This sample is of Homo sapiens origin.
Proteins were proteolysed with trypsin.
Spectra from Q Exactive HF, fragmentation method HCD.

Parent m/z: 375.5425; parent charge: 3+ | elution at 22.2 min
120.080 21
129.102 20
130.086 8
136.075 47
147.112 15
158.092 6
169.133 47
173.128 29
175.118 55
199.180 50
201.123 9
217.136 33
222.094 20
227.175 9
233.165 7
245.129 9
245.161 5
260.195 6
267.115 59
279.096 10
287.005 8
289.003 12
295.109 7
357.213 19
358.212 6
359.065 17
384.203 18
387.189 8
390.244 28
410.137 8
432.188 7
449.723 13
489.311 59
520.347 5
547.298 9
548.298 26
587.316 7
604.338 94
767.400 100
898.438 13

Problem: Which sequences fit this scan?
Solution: LMIYDVSKR, probability 0.99

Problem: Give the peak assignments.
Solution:
136.08 Y immonium
158.09 y(1)-NH3+
175.12 y(1)+
217.14 a(2)+
245.13 b(2)+
245.16 y(4)++
279.10 internal YD
358.21 b(3)+
384.20 y(6)++
390.24 y(3)+
489.31 y(4)+
587.32 y(5)-NH3+
604.34 y(5)+
767.40 y(6)+